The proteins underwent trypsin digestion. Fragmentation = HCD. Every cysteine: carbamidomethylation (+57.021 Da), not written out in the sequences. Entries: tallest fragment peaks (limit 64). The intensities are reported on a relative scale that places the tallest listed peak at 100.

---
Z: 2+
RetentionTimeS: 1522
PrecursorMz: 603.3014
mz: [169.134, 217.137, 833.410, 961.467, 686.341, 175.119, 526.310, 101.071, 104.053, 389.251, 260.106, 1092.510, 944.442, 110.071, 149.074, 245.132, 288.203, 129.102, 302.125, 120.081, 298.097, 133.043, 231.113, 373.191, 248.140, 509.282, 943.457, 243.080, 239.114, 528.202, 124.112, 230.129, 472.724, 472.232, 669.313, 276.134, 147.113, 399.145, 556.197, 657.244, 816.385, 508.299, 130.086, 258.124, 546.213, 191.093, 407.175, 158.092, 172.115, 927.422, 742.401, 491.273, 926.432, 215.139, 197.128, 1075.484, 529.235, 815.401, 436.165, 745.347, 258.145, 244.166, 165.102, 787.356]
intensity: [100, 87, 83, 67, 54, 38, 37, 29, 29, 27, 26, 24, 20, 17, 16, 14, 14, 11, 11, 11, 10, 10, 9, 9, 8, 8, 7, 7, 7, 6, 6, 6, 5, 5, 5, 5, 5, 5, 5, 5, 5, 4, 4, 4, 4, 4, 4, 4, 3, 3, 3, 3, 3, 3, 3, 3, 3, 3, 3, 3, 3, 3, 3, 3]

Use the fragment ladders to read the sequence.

With m/z 603.3014 and charge 2+, the precursor has a neutral mass of 1204.588 Da.

Series: y; read from: C-terminus; start: water plus a proton (19.018):
y1 175.119: +156.101 = R
y2 288.203: +113.084 = L/I
y3 389.251: +101.048 = T
y4 526.310: +137.059 = H
y5 686.341: +160.031 = C(+57.02)
y6 833.410: +147.069 = F
y7 961.467: +128.057 = Q
y8 1092.510: +131.043 = M
From the final y ion to the whole peptide (MH+): 113.09 = L/I

Series: b; read from: N-terminus; start: a proton (1.007):
b2 245.132: +244.125 = possibly F + P, or L/I + M
b3 373.191: +128.059 = Q

We match the spectrum to IMQFCHTLR, calculated mass 1204.585 Da. Caveat: nothing in these steps tells L from I.

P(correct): 99%
Interpreted peaks: 101.07 imm Q, 104.05 imm M, 110.07 imm H, 120.08 imm F, 133.04 imm C(cam), 158.09 y1-17, 175.12 y1, 197.13 internal-TL-18, 215.14 internal-TL, 217.14 a2, 239.11 internal-HT, 245.13 b2, 248.14 internal-QF-28, 260.11 internal-MQ, 276.13 internal-QF, 288.20 y2, 298.10 internal-CH, 373.19 b3, 389.25 y3, 399.15 internal-CHT, 407.18 internal-MQF, 436.17 internal-QFC, 472.23 y7-18^2, 472.72 y7-17^2, 508.30 y4-18, 509.28 y4-17, 526.31 y4, 546.21 internal-FCHT, 669.31 y5-17, 686.34 y5, 815.40 y6-18, 816.39 y6-17, 833.41 y6, 943.46 y7-18, 944.44 y7-17, 961.47 y7, 1075.48 y8-17, 1092.51 y8